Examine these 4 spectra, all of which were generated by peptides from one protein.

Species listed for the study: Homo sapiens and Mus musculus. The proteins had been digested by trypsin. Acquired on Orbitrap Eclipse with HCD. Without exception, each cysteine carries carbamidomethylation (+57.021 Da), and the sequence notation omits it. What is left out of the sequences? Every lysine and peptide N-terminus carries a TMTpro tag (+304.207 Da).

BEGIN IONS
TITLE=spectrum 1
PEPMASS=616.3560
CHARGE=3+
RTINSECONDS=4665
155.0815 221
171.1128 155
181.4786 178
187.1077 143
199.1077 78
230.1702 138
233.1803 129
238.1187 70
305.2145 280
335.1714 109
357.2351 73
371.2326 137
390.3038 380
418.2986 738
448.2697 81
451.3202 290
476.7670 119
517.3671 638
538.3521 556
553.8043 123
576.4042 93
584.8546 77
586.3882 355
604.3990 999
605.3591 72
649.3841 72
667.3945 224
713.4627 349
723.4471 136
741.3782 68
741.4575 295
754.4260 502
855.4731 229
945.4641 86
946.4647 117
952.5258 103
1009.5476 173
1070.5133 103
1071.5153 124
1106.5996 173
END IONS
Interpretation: IVSHPGPTSESK, 99%
Peak labels: 155.0815 = internal PG, 171.1128 = internal PT-CO, 187.1077 = internal VS, 199.1077 = internal PT, 305.2145 = intact tag, 371.2326 = b4 2+, 390.3038 = a1, 418.2986 = b1, 448.2697 = b6 2+, 451.3202 = y1, 476.7670 = y6 2+, 517.3671 = b2, 538.3521 = y2, 553.8043 = y8 2+, 576.4042 = a3, 586.3882 = b3-H2O, 604.3990 = b3, 649.3841 = y3-H2O, 667.3945 = y3, 713.4627 = a4, 723.4471 = b4-H2O, 741.4575 = b4, 754.4260 = y4, 855.4731 = y5, 952.5258 = y6, 1009.5476 = y7, 1106.5996 = y8

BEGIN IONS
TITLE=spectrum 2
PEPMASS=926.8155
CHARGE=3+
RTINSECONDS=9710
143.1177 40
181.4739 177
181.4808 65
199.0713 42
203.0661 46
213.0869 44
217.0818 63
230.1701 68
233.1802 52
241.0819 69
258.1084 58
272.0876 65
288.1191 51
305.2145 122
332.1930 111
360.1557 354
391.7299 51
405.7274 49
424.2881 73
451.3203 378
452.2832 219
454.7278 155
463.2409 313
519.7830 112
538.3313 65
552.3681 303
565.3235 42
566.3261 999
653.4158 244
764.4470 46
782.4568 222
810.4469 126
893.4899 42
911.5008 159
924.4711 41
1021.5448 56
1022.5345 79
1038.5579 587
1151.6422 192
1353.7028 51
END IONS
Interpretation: FNPFDLISDSEAVQEETTK, 99%
Peak labels: 199.0713 = internal SE-H2O, 203.0661 = internal SD, 217.0818 = internal SE, 258.1084 = internal QE, 288.1191 = internal SEA, 305.2145 = intact tag, 360.1557 = internal PFD, 391.7299 = y4 2+, 424.2881 = a1, 451.3203 = y1, 452.2832 = b1, 538.3313 = a2, 552.3681 = y2, 566.3261 = b2, 653.4158 = y3, 764.4470 = y4-H2O, 782.4568 = y4, 810.4469 = b4, 893.4899 = y5-H2O, 911.5008 = y5, 1022.5345 = y6-NH3, 1038.5579 = b6, 1151.6422 = b7, 1353.7028 = b9

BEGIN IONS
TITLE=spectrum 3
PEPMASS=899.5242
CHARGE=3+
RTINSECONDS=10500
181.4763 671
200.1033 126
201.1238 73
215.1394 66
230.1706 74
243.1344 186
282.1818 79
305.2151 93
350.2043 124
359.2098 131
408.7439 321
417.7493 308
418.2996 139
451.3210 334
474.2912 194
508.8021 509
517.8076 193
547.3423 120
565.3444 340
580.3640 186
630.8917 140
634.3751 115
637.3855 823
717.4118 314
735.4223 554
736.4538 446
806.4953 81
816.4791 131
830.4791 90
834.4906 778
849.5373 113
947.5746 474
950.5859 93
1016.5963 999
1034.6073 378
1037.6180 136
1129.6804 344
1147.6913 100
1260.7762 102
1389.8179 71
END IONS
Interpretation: LESTVLSILEAQASTLVGEK, 99%
Peak labels: 200.1033 = internal AQ, 201.1238 = internal TV, 215.1394 = internal TL, 243.1344 = internal LE, 305.2151 = intact tag, 418.2996 = b1, 451.3210 = y1, 547.3423 = b2, 580.3640 = y2, 634.3751 = b3, 637.3855 = y3, 717.4118 = b4-H2O, 735.4223 = b4, 736.4538 = y4, 806.4953 = a5, 816.4791 = b5-H2O, 834.4906 = b5, 849.5373 = y5, 947.5746 = b6, 950.5859 = y6, 1016.5963 = b7-H2O, 1034.6073 = b7, 1037.6180 = y7, 1129.6804 = b8-H2O, 1147.6913 = b8, 1260.7762 = b9, 1389.8179 = b10

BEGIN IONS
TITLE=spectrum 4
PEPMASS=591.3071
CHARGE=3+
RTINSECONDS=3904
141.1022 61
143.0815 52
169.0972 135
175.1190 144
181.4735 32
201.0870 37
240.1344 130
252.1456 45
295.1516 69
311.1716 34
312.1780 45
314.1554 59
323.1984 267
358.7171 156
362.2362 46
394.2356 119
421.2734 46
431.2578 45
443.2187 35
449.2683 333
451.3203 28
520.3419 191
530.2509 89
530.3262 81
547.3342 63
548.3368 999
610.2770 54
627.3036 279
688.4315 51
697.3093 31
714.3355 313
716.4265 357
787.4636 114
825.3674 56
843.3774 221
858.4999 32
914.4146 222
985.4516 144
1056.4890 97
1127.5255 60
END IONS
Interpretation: GSVPAAAAESPSMHR, 99%
Peak labels: 141.1022 = internal PA-CO, 143.0815 = internal AA, 169.0972 = internal PA, 175.1190 = y1, 201.0870 = internal AE, 240.1344 = internal PAA, 295.1516 = y2-NH3, 311.1716 = internal PAAA, 312.1780 = y2, 314.1554 = y5 2+, 362.2362 = b1, 421.2734 = a2, 431.2578 = b2-H2O, 443.2187 = y3, 449.2683 = b2, 520.3419 = a3, 530.2509 = y4, 530.3262 = b3-H2O, 548.3368 = b3, 610.2770 = y5-NH3, 627.3036 = y5, 688.4315 = a5, 697.3093 = y6-NH3, 714.3355 = y6, 716.4265 = b5, 787.4636 = b6, 825.3674 = y7-H2O, 843.3774 = y7, 858.4999 = b7, 914.4146 = y8, 985.4516 = y9, 1056.4890 = y10, 1127.5255 = y11

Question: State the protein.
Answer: Protein piccolo (Pclo, Q9QYX7, Mus musculus).